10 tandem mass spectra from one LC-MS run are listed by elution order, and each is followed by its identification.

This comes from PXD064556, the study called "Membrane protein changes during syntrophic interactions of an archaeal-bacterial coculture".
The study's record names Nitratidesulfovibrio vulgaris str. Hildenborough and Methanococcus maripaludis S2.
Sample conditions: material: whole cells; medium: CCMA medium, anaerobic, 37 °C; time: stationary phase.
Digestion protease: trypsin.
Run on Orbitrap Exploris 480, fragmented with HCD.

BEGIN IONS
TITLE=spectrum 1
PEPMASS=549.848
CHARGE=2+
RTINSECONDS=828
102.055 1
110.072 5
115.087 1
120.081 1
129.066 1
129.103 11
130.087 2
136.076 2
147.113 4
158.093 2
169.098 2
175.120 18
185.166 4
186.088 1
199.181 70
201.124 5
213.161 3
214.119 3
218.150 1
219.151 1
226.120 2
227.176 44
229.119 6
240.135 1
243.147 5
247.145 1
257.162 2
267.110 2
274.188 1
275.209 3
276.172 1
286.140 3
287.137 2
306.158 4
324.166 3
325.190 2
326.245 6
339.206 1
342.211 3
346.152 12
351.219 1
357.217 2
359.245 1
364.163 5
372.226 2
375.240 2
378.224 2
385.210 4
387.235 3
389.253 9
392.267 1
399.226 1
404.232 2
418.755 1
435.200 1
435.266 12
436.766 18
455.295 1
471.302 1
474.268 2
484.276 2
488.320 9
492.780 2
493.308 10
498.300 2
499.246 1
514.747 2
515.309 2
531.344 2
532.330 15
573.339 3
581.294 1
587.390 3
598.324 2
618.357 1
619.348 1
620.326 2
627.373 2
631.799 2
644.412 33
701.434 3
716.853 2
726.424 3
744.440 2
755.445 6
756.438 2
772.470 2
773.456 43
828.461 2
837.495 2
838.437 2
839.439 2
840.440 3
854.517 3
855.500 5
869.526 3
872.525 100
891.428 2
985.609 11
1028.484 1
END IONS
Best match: IIVEGVVNKK
How sure: near certain, 99%
Chemical formula: C50H91N13O14; Bonds covered: 9 of 9; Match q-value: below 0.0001; Protein's organism: Methanococcus maripaludis; Precursor neutral mass: 1097.681 Da
Fragment ions: 147.113 is y1; 275.209 is y2; 389.253 is y3; 488.320 is y4; 587.390 is y5; 644.412 is y6; 773.456 is y7; 387.235 is y7++; 872.525 is y8; 436.766 is y8++; 985.609 is y9; 493.308 is y9++; 227.176 is b2; 326.245 is b3; 129.103 is y1-H2O; 130.087 is y1-NH3; 372.226 is y3-NH3; 755.445 is y7-H2O; 378.224 is y7-H2O++; 854.517 is y8-H2O; 855.500 is y8-NH3; 199.181 is a2; 185.166 is int. IV-CO; 201.124 is int. VE-CO; 213.161 is int. IV; 214.119 is int. VN; 229.119 is int. VE; 243.147 is int. NK; 286.140 is int. VEG; 385.210 is int. VEGV; 399.226 is int. IVEG; 102.055 is E immonium

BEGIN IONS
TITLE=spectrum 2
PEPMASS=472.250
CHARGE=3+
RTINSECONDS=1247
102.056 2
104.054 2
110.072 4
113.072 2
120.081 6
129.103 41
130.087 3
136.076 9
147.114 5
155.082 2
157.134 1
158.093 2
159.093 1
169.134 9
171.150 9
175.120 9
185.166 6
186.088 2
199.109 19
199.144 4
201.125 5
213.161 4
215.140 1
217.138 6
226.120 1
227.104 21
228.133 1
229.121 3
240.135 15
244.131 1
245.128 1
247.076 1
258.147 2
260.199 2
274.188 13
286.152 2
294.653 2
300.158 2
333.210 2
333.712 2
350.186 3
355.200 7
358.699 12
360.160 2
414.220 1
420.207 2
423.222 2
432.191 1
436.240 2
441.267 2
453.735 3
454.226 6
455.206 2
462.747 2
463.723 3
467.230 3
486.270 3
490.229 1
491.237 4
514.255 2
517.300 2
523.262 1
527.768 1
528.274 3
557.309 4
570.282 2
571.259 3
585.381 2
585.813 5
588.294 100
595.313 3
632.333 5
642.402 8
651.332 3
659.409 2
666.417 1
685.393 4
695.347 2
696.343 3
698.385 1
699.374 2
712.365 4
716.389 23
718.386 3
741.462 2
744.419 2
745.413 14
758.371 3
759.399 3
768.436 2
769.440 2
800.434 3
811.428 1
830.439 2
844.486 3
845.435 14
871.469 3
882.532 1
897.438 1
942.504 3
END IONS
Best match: LMDIAADKAPDVR
How sure: very likely, 90%
Chemical formula: C60H103N17O20S; Bonds covered: 11 of 12; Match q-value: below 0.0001; Protein's organism: Nitratidesulfovibrio vulgaris; Precursor neutral mass: 1413.728 Da
Fragment ions: 175.120 is y1; 274.188 is y2; 486.270 is y4; 557.309 is y5; 685.393 is y6; 800.434 is y7; 871.469 is y8; 436.240 is y8++; 942.504 is y9; 585.813 is y11++; 651.332 is y12++; 360.160 is b3; 158.093 is y1-NH3; 462.747 is y9-H2O++; 217.138 is a2; 104.054 is M immonium

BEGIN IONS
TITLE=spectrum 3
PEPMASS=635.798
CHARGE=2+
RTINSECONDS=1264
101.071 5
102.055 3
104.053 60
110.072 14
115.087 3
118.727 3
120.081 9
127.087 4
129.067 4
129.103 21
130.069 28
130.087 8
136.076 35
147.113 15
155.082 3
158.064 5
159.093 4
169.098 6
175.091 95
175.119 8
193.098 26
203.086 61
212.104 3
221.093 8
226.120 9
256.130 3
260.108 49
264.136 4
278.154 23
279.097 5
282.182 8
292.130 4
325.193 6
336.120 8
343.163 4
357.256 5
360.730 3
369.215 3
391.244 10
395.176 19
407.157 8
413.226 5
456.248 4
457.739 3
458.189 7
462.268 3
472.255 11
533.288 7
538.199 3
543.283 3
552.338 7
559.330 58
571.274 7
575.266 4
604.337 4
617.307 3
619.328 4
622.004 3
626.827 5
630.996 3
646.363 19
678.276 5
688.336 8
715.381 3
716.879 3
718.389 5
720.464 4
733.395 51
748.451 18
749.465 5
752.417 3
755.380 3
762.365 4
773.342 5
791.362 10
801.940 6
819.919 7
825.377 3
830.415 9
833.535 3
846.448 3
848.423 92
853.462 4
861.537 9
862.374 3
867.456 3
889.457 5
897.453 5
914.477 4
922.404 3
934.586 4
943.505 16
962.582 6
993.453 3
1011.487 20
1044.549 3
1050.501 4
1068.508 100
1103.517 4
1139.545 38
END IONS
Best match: MAGYDSSPAIMK
How sure: near certain, 99%
Chemical formula: C54H87N13O18S2; Bonds covered: 10 of 11; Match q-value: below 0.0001; Protein's organism: Nitratidesulfovibrio vulgaris; Precursor neutral mass: 1269.581 Da
Fragment ions: 147.113 is y1; 278.154 is y2; 391.244 is y3; 559.330 is y5; 646.363 is y6; 733.395 is y7; 848.423 is y8; 1011.487 is y9; 1068.508 is y10; 1139.545 is y11; 203.086 is b2; 260.108 is b3; 538.199 is b5; 129.103 is y1-H2O; 130.087 is y1-NH3; 715.381 is y7-H2O; 830.415 is y8-H2O; 1050.501 is y10-H2O; 175.091 is a2; 101.071 is int. AG-CO; 129.067 is int. AG; 169.098 is int. PA; 193.098 is int. GY-CO; 221.093 is int. GY; 256.130 is int. SPA; 279.097 is int. YD; 282.182 is int. PAI; 292.130 is int. AGY; 336.120 is int. GYD; 343.163 is int. SSPA; 369.215 is int. SPAI; 407.157 is int. AGYD; 413.226 is int. PAIM; 104.053 is M immonium; 136.076 is Y immonium
Another precursor seems to contribute: RPQLGPVLTPQVHAYTK [z=3] - 718.389 is y6; 748.451 is b7; 846.448 is y7; 861.537 is b8; 943.505 is y8; 962.582 is b9; 1044.549 is y9

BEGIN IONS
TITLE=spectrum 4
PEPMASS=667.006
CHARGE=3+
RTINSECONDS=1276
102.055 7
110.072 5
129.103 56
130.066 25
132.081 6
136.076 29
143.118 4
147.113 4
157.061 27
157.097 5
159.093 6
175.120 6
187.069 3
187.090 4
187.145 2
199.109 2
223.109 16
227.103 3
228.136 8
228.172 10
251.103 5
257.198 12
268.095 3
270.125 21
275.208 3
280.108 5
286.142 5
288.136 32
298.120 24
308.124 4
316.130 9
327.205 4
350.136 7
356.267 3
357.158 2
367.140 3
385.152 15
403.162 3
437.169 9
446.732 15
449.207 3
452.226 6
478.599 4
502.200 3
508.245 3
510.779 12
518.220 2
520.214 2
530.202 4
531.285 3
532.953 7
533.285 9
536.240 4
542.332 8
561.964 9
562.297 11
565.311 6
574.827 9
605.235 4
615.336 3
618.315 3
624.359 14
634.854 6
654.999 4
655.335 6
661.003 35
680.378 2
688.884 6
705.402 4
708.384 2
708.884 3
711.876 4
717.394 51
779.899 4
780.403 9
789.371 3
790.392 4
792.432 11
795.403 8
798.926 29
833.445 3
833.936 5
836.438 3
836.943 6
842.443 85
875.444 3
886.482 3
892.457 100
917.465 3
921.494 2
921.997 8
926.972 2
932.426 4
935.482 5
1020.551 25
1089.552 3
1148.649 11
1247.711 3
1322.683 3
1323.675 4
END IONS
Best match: EWSYGEVKKPETINYR
How sure: near certain, 99%
Chemical formula: C91H135N23O28; Bonds covered: 13 of 15; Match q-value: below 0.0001; Protein's organism: Nitratidesulfovibrio vulgaris; Precursor neutral mass: 1997.996 Da
Fragment ions: 175.120 is y1; 452.226 is y3; 565.311 is y4; 795.403 is y6; 892.457 is y7; 446.732 is y7++; 1020.551 is y8; 510.779 is y8++; 1148.649 is y9; 574.827 is y9++; 1247.711 is y10; 624.359 is y10++; 688.884 is y11++; 717.394 is y12++; 798.926 is y13++; 532.953 is y13+++; 842.443 is y14++; 561.964 is y14+++; 935.482 is y15++; 316.130 is b2; 403.162 is b3; 708.384 is y12-H2O++; 708.884 is y12-NH3++; 833.936 is y14-NH3++; 926.972 is y15-NH3++; 298.120 is b2-H2O; 385.152 is b3-H2O; 605.235 is b5-H2O; 102.055 is a1; 288.136 is a2; 661.003 is prec-H2O+++; 199.109 is int. PE-CO; 223.109 is int. SY-CO; 227.103 is int. PE; 228.136 is int. IN; 228.172 is int. VK; 251.103 is int. SY; 257.198 is int. KK; 286.142 is int. GEV; 308.124 is int. SYG; 350.136 is int. YGE; 356.267 is int. VKK; 437.169 is int. SYGE; 449.207 is int. YGEV; 136.076 is Y immonium; 159.093 is W immonium; 533.285 is y13+++ M+1; 562.297 is y14+++ M+1

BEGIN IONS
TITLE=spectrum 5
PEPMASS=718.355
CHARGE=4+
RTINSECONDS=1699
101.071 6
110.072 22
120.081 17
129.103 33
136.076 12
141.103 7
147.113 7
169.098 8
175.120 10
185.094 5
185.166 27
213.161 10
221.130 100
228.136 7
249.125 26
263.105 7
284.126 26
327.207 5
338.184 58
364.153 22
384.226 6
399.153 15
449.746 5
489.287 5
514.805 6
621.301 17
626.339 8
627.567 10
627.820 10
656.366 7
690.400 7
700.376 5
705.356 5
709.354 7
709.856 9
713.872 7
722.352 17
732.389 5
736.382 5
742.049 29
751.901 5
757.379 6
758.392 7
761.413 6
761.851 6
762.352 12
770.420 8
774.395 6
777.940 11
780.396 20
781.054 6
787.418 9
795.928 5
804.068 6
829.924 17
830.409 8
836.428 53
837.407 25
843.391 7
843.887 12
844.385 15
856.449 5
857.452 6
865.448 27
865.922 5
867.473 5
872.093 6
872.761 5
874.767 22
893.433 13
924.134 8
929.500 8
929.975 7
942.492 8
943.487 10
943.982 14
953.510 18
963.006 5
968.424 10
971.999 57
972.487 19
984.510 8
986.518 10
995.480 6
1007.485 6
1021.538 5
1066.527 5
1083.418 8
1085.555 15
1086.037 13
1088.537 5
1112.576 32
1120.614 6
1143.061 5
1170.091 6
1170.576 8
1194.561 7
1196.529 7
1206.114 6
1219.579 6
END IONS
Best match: TFDPADPALHRPDLKLDMDTPADYR
How sure: very likely, 90%
Chemical formula: C126H192N34O41S; Bonds covered: 11 of 24; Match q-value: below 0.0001; Protein's organism: Nitratidesulfovibrio vulgaris; Precursor neutral mass: 2869.391 Da
Fragment ions: 175.120 is y1; 338.184 is y2; 621.301 is y5; 722.352 is y6; 968.424 is y8; 1196.529 is y10; 1112.576 is y19++; 742.049 is y19+++; 1170.091 is y20++; 780.396 is y20+++; 804.068 is y21+++; 836.428 is y22+++; 627.567 is y22++++; 874.767 is y23+++; 249.125 is b2; 364.153 is b3; 943.487 is b17-NH3++; 1066.527 is b19-NH3++; 221.130 is a2; 284.126 is int. DPA; 399.153 is int. DPAD; 110.072 is H immonium; 120.081 is F immonium; 136.076 is Y immonium; 627.820 is y22++++ M+1; 943.982 is b17-NH3++ M+1
Another precursor seems to contribute: AVRPQWQHMGESDYVVGAVMHVNTR [z=4] - 626.339 is y5; 757.379 is y6; 856.449 is y7; 984.510 is y9

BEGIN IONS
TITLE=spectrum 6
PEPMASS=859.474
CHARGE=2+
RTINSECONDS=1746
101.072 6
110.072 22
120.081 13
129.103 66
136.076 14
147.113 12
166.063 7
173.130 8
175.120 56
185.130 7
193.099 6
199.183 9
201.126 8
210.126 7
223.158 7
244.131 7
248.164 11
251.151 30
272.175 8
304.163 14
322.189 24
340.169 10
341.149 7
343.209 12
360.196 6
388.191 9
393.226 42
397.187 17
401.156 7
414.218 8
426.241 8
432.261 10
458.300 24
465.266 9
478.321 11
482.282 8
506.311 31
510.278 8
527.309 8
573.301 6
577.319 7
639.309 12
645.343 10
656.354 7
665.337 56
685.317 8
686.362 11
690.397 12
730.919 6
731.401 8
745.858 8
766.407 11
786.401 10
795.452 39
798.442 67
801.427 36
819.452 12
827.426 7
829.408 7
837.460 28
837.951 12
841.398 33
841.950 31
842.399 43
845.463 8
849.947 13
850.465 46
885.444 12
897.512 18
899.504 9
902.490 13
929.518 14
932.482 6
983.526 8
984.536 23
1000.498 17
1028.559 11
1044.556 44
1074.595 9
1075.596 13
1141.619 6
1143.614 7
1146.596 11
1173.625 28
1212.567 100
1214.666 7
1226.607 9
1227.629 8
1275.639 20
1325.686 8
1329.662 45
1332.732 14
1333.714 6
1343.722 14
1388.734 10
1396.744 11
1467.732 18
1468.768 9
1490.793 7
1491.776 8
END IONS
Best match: TVLNVTRDELPSAFR
How sure: near certain, 99%
Chemical formula: C75H124N22O24; Bonds covered: 8 of 14; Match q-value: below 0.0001; Protein's organism: Nitratidesulfovibrio vulgaris; Precursor neutral mass: 1716.933 Da
Fragment ions: 175.120 is y1; 322.189 is y2; 393.226 is y3; 577.319 is y5; 690.397 is y6; 201.126 is b2; 527.309 is b5; 899.504 is b8; 1141.619 is b10; 1325.686 is b12; 1396.744 is b13; 801.427 is y7-H2O; 1173.625 is y10-H2O; 173.130 is a2; 850.465 is prec-H2O++; 120.081 is F immonium

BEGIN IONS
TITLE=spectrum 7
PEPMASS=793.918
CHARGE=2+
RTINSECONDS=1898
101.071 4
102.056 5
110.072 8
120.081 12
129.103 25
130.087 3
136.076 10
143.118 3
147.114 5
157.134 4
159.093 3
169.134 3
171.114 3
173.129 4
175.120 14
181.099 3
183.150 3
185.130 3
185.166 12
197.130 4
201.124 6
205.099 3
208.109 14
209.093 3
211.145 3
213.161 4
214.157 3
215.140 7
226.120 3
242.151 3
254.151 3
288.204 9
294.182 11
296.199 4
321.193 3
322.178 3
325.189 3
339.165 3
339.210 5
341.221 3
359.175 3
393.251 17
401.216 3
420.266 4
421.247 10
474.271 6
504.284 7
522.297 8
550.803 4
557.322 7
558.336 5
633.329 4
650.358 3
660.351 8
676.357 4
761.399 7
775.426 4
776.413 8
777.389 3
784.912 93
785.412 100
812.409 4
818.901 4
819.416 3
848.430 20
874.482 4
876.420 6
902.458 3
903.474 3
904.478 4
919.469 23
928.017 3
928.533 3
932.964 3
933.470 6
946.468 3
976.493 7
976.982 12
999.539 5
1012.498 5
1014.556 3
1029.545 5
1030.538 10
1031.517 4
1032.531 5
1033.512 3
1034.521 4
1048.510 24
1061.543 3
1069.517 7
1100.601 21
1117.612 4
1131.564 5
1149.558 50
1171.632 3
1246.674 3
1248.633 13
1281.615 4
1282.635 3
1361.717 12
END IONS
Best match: QPLVTEASTWGELR
How sure: near certain, 99%
Chemical formula: C70H111N19O23; Bonds covered: 11 of 13; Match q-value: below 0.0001; Protein's organism: Nitratidesulfovibrio vulgaris; Precursor neutral mass: 1585.821 Da
Fragment ions: 175.120 is y1; 288.204 is y2; 474.271 is y4; 660.351 is y5; 761.399 is y6; 848.430 is y7; 919.469 is y8; 1048.510 is y9; 1149.558 is y10; 1248.633 is y11; 1361.717 is y12; 226.120 is b2; 339.210 is b3; 208.109 is b2-H2O; 209.093 is b2-NH3; 321.193 is b3-H2O; 322.178 is b3-NH3; 420.266 is b4-H2O; 421.247 is b4-NH3; 522.297 is b5-NH3; 650.358 is b6-H2O; 1281.615 is b12-H2O; 101.071 is a1; 784.912 is prec-H2O++; 785.412 is prec-NH3++; 173.129 is int. VT-CO; 183.150 is int. PL-CO; 185.166 is int. LV-CO; 201.124 is int. VT; 211.145 is int. PL; 213.161 is int. LV; 102.056 is E immonium; 159.093 is W immonium

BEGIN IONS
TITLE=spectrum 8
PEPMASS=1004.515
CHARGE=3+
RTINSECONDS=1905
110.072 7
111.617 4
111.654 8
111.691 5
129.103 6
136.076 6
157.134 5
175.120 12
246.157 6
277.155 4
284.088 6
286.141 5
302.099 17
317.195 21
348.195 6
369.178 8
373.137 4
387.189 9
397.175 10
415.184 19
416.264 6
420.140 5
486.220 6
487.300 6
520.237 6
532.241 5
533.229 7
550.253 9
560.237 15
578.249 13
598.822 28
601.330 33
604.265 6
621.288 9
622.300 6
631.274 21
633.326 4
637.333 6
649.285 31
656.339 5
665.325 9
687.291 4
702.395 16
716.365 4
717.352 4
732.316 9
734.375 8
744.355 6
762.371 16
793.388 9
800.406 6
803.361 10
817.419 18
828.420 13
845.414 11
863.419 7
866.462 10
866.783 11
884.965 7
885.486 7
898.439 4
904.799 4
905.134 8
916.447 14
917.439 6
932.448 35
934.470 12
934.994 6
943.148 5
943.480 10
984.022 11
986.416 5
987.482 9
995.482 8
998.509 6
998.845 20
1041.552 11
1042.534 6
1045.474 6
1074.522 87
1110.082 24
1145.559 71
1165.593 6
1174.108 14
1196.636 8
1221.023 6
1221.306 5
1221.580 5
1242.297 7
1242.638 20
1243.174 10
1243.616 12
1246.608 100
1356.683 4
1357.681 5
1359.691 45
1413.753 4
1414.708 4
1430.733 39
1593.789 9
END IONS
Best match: ALDDLHQHDVVIGPANDGGYYLIGFRR
How sure: very likely, 90%
Chemical formula: C135H203N39O40; Bonds covered: 12 of 26; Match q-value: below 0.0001; Protein's organism: Nitratidesulfovibrio vulgaris; Precursor neutral mass: 3010.523 Da
Fragment ions: 175.120 is y1; 601.330 is y10++; 1430.733 is y12; 828.420 is y15++; 884.965 is y16++; 984.022 is y18++; 1041.552 is y19++; 1110.082 is y20++; 1174.108 is y21++; 1242.638 is y22++; 904.799 is y24+++; 415.184 is b4; 665.325 is b6; 793.388 is b7; 1045.474 is b9; 1243.616 is b11; 1356.683 is b12; 1165.593 is y21-NH3++; 397.175 is b4-H2O; 157.134 is a2; 387.189 is a4; 637.333 is a6; 998.509 is prec-H2O+++; 998.845 is prec-NH3+++; 110.072 is H immonium; 136.076 is Y immonium; 905.134 is y24+++ M+1; 1357.681 is b12 M+1
Another precursor seems to contribute: EGDLYALTAAADDSQAVAAR [z=2] - 246.157 is y2; 302.099 is b3; 317.195 is y3; 416.264 is y4; 487.300 is y5; 578.249 is b5; 649.285 is b6; 702.395 is y7; 762.371 is b7; 817.419 is y8; 863.419 is b8; 932.448 is y9; 1074.522 is y11; 1145.559 is y12; 1246.608 is y13; 1359.691 is y14; 1593.789 is y16

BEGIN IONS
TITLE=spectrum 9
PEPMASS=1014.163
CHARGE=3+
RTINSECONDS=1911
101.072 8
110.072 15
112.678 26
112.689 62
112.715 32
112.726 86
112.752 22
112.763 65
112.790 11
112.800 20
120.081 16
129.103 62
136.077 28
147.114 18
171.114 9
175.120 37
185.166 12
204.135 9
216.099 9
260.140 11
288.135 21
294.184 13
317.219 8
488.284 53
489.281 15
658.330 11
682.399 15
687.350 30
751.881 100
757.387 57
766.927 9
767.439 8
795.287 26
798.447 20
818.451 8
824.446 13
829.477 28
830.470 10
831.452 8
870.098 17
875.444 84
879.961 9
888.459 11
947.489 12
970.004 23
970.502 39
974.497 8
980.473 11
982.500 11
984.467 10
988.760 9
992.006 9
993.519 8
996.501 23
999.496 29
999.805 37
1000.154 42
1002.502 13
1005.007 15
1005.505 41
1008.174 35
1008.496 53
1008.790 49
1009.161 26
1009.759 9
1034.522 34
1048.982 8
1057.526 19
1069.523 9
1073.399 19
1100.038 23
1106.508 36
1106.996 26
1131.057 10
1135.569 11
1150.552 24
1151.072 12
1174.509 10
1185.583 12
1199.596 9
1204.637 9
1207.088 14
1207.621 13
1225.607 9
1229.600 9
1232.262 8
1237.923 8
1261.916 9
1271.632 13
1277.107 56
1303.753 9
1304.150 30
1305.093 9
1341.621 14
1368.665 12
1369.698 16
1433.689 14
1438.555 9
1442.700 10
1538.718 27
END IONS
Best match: TWEPAADRPLTGQDEGSREDLLDELAR
How sure: very likely, 90%
Chemical formula: C128H202N38O48; Bonds covered: 13 of 26; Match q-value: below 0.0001; Protein's organism: Nitratidesulfovibrio vulgaris; Precursor neutral mass: 3039.467 Da
Fragment ions: 175.120 is y1; 488.284 is y4; 829.477 is y7; 687.350 is y12++; 751.881 is y13++; 1057.526 is y19++; 1135.569 is y20++; 875.444 is y24+++; 980.473 is y26+++; 288.135 is b2; 1538.718 is b14; 984.467 is b18++; 1048.982 is b19++; 1106.508 is b20++; 1277.107 is b23++; 1341.621 is b24++; 1433.689 is b26++; 1304.150 is y24-NH3++; 1368.665 is y25-NH3++; 260.140 is a2; 1008.174 is prec-H2O+++; 1008.496 is prec-NH3+++; 101.072 is Q immonium

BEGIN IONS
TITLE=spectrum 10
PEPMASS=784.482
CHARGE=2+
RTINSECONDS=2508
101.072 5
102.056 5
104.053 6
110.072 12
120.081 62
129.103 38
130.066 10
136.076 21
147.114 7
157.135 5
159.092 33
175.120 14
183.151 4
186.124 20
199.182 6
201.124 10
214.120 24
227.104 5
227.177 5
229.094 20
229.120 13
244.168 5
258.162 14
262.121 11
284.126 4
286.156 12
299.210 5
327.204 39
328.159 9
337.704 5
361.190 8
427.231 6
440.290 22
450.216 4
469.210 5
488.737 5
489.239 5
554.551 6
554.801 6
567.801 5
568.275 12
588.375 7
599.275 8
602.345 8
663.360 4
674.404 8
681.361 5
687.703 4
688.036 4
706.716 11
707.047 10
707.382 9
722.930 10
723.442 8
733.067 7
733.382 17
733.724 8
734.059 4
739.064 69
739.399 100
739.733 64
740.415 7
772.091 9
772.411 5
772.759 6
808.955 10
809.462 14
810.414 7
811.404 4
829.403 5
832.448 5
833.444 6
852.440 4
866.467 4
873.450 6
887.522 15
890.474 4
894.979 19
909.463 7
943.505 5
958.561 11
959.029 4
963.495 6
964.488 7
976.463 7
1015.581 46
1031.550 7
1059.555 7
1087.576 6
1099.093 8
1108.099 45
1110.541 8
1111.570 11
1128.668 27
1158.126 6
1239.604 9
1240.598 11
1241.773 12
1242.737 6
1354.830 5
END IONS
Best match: NVLLIGAGEIGTLVAK
How sure: near certain, 99%
Chemical formula: C71H126N18O21; Bonds covered: 8 of 15; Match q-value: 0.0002; Protein's organism: Methanococcus maripaludis; Precursor neutral mass: 1566.949 Da
Fragment ions: 147.114 is y1; 588.375 is y6; 887.522 is y9; 958.561 is y10; 1015.581 is y11; 1128.668 is y12; 1354.830 is y14; 214.120 is b2; 327.204 is b3; 440.290 is b4; 129.103 is y1-H2O; 201.124 is y2-NH3; 186.124 is a2; 299.210 is a3; 102.056 is E immonium